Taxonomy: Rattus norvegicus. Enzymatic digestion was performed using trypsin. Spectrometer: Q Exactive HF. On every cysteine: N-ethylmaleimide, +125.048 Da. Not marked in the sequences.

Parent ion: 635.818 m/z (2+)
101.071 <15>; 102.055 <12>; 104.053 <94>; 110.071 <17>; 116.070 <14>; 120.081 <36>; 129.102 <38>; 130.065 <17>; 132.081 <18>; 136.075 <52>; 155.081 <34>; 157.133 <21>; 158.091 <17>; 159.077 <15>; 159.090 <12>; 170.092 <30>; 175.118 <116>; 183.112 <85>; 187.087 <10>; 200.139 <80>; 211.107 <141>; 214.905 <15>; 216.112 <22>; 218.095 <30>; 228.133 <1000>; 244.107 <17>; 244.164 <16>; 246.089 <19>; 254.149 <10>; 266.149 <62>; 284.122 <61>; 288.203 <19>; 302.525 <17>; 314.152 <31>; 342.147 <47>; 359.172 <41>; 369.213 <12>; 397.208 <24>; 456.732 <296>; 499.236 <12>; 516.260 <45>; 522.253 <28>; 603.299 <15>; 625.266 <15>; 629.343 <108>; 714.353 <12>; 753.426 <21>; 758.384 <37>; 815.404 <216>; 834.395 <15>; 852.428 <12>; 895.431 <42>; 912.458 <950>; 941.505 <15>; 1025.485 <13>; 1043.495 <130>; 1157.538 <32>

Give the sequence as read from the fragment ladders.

The precursor ion at m/z 635.818 carries charge 2+, so its neutral mass is 1269.621 Da.

From the C-terminus, the y series, with water plus one proton (19.018) as its origin:
y1 175.118: +156.100 = R
y2 288.203: +113.085 = L/I
y3 516.260: +228.057 = C(+125.05)
y4 629.343: +113.083 = L/I
y5 758.384: +129.041 = E
y6 815.404: +57.020 = G
y7 912.458: +97.054 = P
y8 1043.495: +131.037 = M
y9 1157.538: +114.043 = N
The whole peptide (MH+) lies 113.09 above the last y ion, matching L/I

From the N-terminus, the b series, with one proton (1.007) as its origin:
b2 228.133: +227.126 = a mass that would fit A + R, or L/I + N, or Q + V
b3 359.172: +131.039 = M

Sequence matched: LNMPGELCIR (theoretical mass 1269.621 Da). Note that the steps do not separate L from I.

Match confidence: 99%
Peak annotations:
imm E: 102.055
imm M: 104.053
int(PG): 155.081
y1-17: 158.091
y1: 175.118
a2: 200.139
b2-17: 211.107
int(NM-28): 218.095
b2: 228.133
int(NM): 246.089
int(PGE): 284.122
y2: 288.203
b3-17: 342.147
b3: 359.172
int(PGEL): 397.208
y7(2+): 456.732
y3-17: 499.236
y3: 516.260
y8(2+): 522.253
b6-17: 625.266
y4: 629.343
y5: 758.384
y6: 815.404
y7-17: 895.431
y7: 912.458
y8-18: 1025.485
y8: 1043.495
y9: 1157.538